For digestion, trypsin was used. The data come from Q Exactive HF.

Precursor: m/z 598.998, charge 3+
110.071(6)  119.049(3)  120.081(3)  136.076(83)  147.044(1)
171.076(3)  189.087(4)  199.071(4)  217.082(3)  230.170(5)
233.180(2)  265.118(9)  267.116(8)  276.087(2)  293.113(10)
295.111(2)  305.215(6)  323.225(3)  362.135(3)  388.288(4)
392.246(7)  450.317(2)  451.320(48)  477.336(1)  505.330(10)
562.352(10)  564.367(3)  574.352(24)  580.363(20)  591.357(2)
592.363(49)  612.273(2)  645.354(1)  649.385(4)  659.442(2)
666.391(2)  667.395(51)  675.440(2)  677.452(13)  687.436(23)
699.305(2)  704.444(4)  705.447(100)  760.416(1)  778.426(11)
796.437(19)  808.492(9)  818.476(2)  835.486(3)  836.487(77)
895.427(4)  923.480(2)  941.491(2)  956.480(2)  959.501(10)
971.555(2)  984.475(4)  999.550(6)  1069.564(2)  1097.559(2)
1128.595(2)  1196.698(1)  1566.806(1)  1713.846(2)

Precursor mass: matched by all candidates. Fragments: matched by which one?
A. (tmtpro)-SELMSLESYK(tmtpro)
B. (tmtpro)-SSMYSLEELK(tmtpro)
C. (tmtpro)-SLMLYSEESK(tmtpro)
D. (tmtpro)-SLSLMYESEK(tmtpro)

D, which is (tmtpro)-SLSLMYESEK(tmtpro).

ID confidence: 99%
Fragment annotation:
| m/z | ion |
|---|---|
| 451.320 | y1 |
| 580.363 | y2 |
| 667.395 | y3 |
| 796.437 | y4 |
| 959.501 | y5 |
| 392.246 | b1 |
| 505.330 | b2 |
| 592.363 | b3 |
| 705.447 | b4 |
| 836.487 | b5 |
| 999.550 | b6 |
| 1128.595 | b7 |
| 562.352 | y2-H2O |
| 649.385 | y3-H2O |
| 778.426 | y4-H2O |
| 941.491 | y5-H2O |
| 574.352 | b3-H2O |
| 687.436 | b4-H2O |
| 818.476 | b5-H2O |
| 477.336 | a2 |
| 564.367 | a3 |
| 677.452 | a4 |
| 808.492 | a5 |
| 971.555 | a6 |
| 189.087 | int(ES-CO) |
| 199.071 | int(ES-H2O) |
| 217.082 | int(ES) |
| 265.118 | int(YE-CO) |
| 267.116 | int(MY-CO) |
| 293.113 | int(YE) |
| 295.111 | int(MY) |
| 136.076 | Imm-Y |
| 305.215 | tag ion |